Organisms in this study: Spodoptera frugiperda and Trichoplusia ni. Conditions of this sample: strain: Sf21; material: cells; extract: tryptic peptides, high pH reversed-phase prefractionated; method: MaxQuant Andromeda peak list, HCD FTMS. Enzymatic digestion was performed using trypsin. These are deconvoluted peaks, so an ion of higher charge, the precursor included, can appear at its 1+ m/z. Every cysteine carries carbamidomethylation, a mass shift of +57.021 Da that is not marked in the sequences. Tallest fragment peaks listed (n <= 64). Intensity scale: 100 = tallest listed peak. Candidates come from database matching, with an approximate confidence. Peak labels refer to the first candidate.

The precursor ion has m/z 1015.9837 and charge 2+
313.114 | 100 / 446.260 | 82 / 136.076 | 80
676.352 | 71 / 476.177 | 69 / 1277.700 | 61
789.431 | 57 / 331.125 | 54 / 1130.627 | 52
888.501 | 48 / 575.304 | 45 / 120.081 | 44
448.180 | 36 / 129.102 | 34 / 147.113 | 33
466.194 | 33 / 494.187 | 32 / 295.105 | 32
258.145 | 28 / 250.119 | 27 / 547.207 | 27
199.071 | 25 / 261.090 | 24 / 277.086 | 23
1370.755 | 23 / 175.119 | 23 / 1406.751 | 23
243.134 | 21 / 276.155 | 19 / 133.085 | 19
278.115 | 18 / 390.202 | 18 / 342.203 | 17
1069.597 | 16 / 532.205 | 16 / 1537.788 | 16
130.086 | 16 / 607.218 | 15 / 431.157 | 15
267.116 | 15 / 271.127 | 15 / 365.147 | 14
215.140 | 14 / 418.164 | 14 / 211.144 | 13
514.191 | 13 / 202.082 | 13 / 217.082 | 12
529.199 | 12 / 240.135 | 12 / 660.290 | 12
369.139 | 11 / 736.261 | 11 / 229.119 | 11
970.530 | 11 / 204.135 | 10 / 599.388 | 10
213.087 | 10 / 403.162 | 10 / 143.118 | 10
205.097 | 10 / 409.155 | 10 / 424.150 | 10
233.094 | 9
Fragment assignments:
ion	m/z
y1 +K	147.113
y2 +E	276.155
y4 +GL	446.260
y5 +E	575.304
y6 +T	676.352
y7 +L	789.431
y8 +V	888.501
y10 +LE	1130.627
y11 +F	1277.700
y12 +E	1406.751
y13 +M	1537.788
b2 +ES	217.082
b3 +N	331.125
b4 +Y	494.187
y1-H2O	129.102
y1-NH3	130.086
y2-H2O	258.145
b2-H2O	199.071
b3-H2O	313.114
b4-H2O	476.177
b5-H2O	607.218
b6-H2O	736.261
a4	466.194
int. SN	202.082
int. LT	215.140
int. EV	229.119
int. ME-CO	233.094
int. LE	243.134
int. NY-CO	250.119
int. ME	261.090
int. NY	278.115
int. LEV	342.203
int. SNY	365.147
int. EFL	390.202
int. NYM	409.155
imm F	120.081
imm Y	136.076
Likeliest peptide: ESNYMEFLEVLTEGLEK, probability 0.99
Elemental formula: C90H139N19O32S; Precursor error: -1.3 ppm; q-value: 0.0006; Precursor neutral mass: 2029.953 Da; Order taken from the database: E1-S2, L8-E9, G14-L15